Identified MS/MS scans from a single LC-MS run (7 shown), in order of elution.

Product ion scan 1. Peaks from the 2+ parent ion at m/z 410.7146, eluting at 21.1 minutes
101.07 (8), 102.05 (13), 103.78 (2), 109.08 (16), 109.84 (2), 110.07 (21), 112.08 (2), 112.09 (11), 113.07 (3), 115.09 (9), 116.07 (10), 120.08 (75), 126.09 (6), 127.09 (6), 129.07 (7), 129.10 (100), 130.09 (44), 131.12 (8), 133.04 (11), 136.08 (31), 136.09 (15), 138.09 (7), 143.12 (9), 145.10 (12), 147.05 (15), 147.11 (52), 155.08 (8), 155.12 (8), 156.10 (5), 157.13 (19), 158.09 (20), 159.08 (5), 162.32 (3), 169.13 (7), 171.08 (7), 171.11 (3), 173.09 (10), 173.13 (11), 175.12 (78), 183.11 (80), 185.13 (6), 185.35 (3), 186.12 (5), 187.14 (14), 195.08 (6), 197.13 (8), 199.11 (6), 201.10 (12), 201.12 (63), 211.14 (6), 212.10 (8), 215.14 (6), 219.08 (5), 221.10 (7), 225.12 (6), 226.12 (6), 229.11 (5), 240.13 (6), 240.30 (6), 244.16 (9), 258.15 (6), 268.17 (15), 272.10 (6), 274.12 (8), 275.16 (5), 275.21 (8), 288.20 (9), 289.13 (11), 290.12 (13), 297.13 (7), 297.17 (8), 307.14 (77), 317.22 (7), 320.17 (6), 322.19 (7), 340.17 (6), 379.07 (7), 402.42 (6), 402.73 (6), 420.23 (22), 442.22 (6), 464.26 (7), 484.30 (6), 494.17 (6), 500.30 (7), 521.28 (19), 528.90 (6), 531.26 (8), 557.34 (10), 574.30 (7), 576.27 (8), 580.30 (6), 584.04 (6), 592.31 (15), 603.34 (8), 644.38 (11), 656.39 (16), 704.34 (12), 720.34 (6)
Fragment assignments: a(1) = 102.05 | y(1)-H2O = 129.10 | y(1)-NH3 = 130.09 | imm C(cam) = 133.04 | y(1) = 147.11 | a(2) = 201.12 | b(2) = 229.11 | y(2)-H2O = 289.13 | y(2)-NH3 = 290.12 | y(2) = 307.14 | y(3) = 420.23 | y(4) = 521.28 | y(5)-H2O = 574.30 | y(5) = 592.31
ID: EVATLC(cam)K, 0.99
Calculated monoisotopic mass: 819.4160 Da | Bonds covered: 5 of 6

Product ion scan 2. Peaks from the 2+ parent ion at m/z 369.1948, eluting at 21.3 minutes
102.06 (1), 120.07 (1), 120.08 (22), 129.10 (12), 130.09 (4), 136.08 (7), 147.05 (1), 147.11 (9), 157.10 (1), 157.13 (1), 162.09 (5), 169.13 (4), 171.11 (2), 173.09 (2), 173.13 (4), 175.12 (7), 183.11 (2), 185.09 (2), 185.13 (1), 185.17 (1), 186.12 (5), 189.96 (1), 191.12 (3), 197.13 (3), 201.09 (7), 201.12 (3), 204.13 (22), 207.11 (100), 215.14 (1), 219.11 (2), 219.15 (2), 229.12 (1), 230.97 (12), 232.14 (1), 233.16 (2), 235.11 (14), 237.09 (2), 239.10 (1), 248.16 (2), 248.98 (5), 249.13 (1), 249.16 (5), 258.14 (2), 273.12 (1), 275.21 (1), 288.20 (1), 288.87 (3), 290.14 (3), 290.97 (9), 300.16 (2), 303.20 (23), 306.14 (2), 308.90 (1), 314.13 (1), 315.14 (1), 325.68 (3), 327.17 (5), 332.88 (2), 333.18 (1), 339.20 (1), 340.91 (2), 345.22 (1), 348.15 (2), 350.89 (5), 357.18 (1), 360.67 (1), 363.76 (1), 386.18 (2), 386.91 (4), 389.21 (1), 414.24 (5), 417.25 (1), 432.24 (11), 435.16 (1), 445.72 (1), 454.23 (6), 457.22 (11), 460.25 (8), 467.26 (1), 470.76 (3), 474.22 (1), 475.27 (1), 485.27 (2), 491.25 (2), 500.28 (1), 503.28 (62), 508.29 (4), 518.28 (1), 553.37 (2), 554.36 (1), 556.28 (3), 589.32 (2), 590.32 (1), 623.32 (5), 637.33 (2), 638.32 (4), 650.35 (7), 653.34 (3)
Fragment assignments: imm E = 102.06 | imm F = 120.08 | y(1)-H2O = 129.10 | y(1)-NH3 = 130.09 | y(1) = 147.11 | int(VG) = 157.10 | int(AE-CO) = 173.09 | y(2)-H2O = 186.12 | int(FA-CO) = 191.12 | int(AE) = 201.09 | int(EV-CO) = 201.12 | y(2) = 204.13 | a(2) = 207.11 | int(FA) = 219.11 | int(EV) = 229.12 | b(2) = 235.11 | int(AEV) = 300.16 | y(3) = 303.20 | b(3) = 306.14 | y(6) 2+ = 325.68 | int(FAE) = 348.15 | int(AEVG) = 357.18 | y(4)-H2O = 414.24 | y(4) = 432.24 | y(5)-H2O = 485.27 | y(5) = 503.28 | y(6) = 650.35
ID: SFAEVGK, 0.99
Calculated monoisotopic mass: 736.3756 Da | Bonds covered: 6 of 6

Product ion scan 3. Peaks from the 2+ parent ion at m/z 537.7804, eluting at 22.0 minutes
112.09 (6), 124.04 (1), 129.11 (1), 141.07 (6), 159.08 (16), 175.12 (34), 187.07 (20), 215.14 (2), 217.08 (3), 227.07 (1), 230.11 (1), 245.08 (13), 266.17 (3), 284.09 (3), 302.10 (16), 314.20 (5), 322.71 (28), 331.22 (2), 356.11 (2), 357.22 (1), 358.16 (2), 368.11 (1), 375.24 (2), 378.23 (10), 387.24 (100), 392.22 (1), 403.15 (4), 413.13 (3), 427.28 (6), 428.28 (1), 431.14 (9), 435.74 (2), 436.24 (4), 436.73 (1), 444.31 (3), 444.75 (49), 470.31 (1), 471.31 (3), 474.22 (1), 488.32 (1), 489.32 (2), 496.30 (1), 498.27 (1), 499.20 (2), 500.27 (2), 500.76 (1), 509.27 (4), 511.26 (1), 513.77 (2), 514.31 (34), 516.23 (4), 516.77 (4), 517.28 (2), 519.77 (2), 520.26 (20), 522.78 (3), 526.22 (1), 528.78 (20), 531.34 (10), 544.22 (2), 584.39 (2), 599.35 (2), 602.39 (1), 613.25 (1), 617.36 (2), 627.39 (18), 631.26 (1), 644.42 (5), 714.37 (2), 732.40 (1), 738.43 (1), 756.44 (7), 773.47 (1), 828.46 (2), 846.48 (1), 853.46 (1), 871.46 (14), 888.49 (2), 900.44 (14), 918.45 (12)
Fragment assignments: imm R-NH3 = 112.09 | imm R = 129.11 | a(2) = 159.08 | y(1) = 175.12 | b(2) = 187.07 | int(ED-CO) = 217.08 | int(ED-H2O) = 227.07 | int(ED) = 245.08 | y(4) 2+ = 266.17 | b(3)-H2O = 284.09 | b(3) = 302.10 | y(2)-NH3 = 314.20 | y(5) 2+ = 322.71 | y(2) = 331.22 | int(SLR) = 357.22 | int(DEL) = 358.16 | y(6)-H2O 2+ = 378.23 | y(6) 2+ = 387.24 | a(4) = 403.15 | b(4)-H2O = 413.13 | y(3)-NH3 = 427.28 | b(4) = 431.14 | y(7)-H2O 2+ = 435.74 | y(7)-NH3 2+ = 436.24 | y(3) = 444.31 | y(7) 2+ = 444.75 | int(LSLR) = 470.31 | y(8)-H2O 2+ = 500.27 | y(8)-NH3 2+ = 500.76 | y(8) 2+ = 509.27 | y(4)-NH3 = 514.31 | a(5) = 516.23 | b(5)-H2O = 526.22 | parent-H2O 2+ = 528.78 | y(4) = 531.34 | b(5) = 544.22 | b(6)-H2O = 613.25 | y(5)-NH3 = 627.39 | b(6) = 631.26 | y(5) = 644.42 | y(6)-NH3 = 756.44 | y(6) = 773.47 | y(7)-NH3 = 871.46 | y(7) = 888.49 | b(8) = 900.44
ID: GEDELSLRR, 0.99
Calculated monoisotopic mass: 1073.5465 Da | Bonds covered: 8 of 8

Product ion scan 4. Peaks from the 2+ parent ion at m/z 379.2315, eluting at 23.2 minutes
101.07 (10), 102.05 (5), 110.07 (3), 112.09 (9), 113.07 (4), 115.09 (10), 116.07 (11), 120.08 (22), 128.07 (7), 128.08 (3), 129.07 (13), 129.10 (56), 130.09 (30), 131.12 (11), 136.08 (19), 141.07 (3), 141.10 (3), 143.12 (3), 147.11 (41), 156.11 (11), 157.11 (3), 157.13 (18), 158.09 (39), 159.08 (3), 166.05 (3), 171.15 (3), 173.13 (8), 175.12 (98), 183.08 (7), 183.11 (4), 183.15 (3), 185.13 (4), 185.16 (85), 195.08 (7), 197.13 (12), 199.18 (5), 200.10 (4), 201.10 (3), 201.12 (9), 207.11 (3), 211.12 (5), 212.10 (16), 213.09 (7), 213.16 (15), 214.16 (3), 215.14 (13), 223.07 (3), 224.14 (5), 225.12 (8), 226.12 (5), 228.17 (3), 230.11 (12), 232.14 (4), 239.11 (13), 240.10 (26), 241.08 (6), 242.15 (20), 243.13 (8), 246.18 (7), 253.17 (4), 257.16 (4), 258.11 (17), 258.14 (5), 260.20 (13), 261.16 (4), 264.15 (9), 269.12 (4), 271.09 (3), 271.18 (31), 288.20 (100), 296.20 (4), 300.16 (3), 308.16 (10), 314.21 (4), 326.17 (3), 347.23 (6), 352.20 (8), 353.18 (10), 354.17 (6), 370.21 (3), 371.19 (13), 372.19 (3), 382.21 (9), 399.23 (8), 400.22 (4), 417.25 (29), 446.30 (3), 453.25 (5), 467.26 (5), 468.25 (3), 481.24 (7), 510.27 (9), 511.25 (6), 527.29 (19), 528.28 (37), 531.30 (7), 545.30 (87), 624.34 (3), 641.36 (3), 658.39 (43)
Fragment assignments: imm Q = 101.07 | imm E = 102.05 | imm R-NH3 = 112.09 | y(1)-H2O = 157.11 | y(1)-NH3 = 158.09 | y(1) = 175.12 | a(2) = 185.16 | b(2) = 213.16 | int(LQ-CO) = 214.16 | int(EL-CO) = 215.14 | int(EL-H2O) = 225.12 | int(QE-CO) = 230.11 | int(QE-H2O) = 240.10 | int(LQ) = 242.15 | int(EL) = 243.13 | int(QE) = 258.11 | y(4)-H2O 2+ = 264.15 | y(2)-NH3 = 271.18 | y(2) = 288.20 | y(3)-H2O = 399.23 | y(3)-NH3 = 400.22 | y(3) = 417.25 | y(4)-H2O = 527.29 | y(4)-NH3 = 528.28 | y(4) = 545.30 | y(5)-NH3 = 641.36 | y(5) = 658.39
ID: VLQELR, 0.99
Calculated monoisotopic mass: 756.4494 Da | Bonds covered: 5 of 5

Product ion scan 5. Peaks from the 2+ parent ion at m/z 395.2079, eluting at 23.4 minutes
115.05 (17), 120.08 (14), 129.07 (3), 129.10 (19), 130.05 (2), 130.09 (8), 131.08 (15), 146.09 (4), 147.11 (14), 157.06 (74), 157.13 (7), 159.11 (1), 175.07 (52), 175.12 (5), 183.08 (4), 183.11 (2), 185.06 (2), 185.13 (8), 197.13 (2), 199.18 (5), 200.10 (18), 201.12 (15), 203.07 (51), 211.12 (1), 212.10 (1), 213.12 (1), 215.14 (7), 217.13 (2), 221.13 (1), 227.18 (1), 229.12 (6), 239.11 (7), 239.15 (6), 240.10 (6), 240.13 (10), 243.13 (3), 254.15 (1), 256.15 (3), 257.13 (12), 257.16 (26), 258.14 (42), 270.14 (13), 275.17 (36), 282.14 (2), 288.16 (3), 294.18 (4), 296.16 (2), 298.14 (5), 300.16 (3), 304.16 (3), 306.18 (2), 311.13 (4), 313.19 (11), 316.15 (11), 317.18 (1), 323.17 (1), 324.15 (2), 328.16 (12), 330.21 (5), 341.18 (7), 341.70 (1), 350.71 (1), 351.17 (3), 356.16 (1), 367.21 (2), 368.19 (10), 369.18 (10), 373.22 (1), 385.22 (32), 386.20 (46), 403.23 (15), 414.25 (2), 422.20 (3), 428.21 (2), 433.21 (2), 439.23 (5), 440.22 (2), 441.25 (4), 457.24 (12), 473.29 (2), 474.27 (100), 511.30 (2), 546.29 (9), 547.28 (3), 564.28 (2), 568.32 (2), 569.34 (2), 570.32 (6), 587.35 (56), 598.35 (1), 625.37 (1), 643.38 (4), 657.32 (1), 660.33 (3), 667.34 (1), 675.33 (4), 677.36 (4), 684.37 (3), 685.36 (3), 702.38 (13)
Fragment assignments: y(1)-H2O = 129.10 | y(1)-NH3 = 130.09 | y(1) = 147.11 | int(LA-CO) = 157.13 | a(2) = 175.07 | b(2)-H2O = 185.06 | int(LA) = 185.13 | int(AQ) = 200.10 | int(DL-CO) = 201.12 | b(2) = 203.07 | int(DL) = 229.12 | int(QQ) = 257.13 | y(2)-H2O = 257.16 | y(2)-NH3 = 258.14 | y(2) = 275.17 | a(3) = 288.16 | y(5) 2+ = 294.18 | b(3)-H2O = 298.14 | int(DLA) = 300.16 | int(LAQ) = 313.19 | b(3) = 316.15 | int(AQQ) = 328.16 | b(4)-H2O = 369.18 | y(3)-H2O = 385.22 | parent-H2O 2+ = 386.20 | y(3) = 403.23 | int(DLAQ) = 428.21 | int(LAQQ) = 441.25 | y(4)-NH3 = 457.24 | y(4) = 474.27 | y(5)-NH3 = 570.32 | y(5) = 587.35 | y(6)-H2O = 684.37 | y(6) = 702.38
ID: SDLAQQK, 0.99
Calculated monoisotopic mass: 788.4028 Da | Bonds covered: 6 of 6

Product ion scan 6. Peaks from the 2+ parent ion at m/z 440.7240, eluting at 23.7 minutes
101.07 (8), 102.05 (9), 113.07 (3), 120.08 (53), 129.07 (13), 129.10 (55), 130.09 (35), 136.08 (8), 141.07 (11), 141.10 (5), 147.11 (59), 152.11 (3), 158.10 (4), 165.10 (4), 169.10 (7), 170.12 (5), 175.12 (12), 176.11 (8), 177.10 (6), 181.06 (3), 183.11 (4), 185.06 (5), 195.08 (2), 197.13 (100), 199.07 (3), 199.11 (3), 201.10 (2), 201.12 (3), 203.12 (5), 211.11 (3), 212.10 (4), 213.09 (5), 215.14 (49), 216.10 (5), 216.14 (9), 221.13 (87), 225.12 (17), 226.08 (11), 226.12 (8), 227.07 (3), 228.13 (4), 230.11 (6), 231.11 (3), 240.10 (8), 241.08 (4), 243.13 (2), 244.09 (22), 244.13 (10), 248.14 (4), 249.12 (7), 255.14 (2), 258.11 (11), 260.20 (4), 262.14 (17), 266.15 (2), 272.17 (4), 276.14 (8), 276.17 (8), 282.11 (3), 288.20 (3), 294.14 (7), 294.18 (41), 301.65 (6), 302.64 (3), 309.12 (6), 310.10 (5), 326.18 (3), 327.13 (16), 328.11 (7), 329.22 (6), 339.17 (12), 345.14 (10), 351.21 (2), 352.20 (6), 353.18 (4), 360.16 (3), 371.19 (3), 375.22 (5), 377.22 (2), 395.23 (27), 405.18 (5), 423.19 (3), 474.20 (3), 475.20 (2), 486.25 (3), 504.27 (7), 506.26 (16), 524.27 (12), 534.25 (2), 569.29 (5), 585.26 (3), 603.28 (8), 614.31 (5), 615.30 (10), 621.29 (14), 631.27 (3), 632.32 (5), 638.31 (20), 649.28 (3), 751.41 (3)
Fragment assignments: a(1) = 102.05 | imm F = 120.08 | y(1)-H2O = 129.10 | y(1)-NH3 = 130.09 | y(1) = 147.11 | a(2) = 215.14 | b(2)-H2O = 225.12 | b(2) = 243.13 | y(2)-H2O = 276.17 | y(2) = 294.18 | int(NET-H2O) = 327.13 | b(3)-H2O = 339.17 | int(NET) = 345.14 | y(3)-H2O = 377.22 | y(3) = 395.23 | y(4)-H2O = 506.26 | y(4) = 524.27 | y(5)-NH3 = 621.29 | y(5) = 638.31 | y(6) = 751.41
ID: ELNETFK, 0.99
Calculated monoisotopic mass: 879.4338 Da | Bonds covered: 6 of 6

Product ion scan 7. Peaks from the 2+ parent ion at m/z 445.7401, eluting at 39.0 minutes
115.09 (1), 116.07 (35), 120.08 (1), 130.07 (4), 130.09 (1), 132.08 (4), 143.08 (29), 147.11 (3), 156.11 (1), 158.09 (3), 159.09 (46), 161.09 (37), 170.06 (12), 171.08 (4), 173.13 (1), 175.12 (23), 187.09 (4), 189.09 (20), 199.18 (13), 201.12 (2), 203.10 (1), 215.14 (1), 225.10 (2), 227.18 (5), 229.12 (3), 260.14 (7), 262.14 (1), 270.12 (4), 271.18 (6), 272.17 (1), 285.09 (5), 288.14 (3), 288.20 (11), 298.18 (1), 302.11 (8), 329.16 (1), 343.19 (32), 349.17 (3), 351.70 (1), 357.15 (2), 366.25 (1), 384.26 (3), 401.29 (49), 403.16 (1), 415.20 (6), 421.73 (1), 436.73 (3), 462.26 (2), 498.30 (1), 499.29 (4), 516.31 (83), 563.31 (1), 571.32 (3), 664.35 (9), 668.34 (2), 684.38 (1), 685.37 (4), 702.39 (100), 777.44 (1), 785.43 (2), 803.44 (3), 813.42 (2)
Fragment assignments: y(1)-NH3 = 158.09 | imm W = 159.09 | a(2) = 161.09 | b(2)-H2O = 171.08 | y(1) = 175.12 | b(2) = 189.09 | int(LI-CO) = 199.18 | int(DL-CO) = 201.12 | int(LI) = 227.18 | int(DL) = 229.12 | int(TW-CO) = 260.14 | int(TW-H2O) = 270.12 | y(2)-NH3 = 271.18 | int(TW) = 288.14 | y(2) = 288.20 | int(WD) = 302.11 | y(5)-NH3 2+ = 343.19 | y(5) 2+ = 351.70 | b(3)-H2O = 357.15 | y(3)-NH3 = 384.26 | y(3) = 401.29 | int(TWD) = 403.16 | int(WDL) = 415.20 | parent-H2O 2+ = 436.73 | y(4)-H2O = 498.30 | y(4)-NH3 = 499.29 | y(4) = 516.31 | y(5)-H2O = 684.38 | y(5)-NH3 = 685.37 | y(5) = 702.39 | y(6)-H2O = 785.43 | y(6) = 803.44
ID: STWDLIR, 0.99
Calculated monoisotopic mass: 889.4658 Da | Bonds covered: 6 of 6

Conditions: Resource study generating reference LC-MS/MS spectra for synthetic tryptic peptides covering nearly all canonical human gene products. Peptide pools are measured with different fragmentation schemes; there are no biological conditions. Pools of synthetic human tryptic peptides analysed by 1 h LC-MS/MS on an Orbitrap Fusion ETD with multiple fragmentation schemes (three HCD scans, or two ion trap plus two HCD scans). Sample details: run type: standard. How were the ions fragmented? By HCD. Source: synthetic peptides.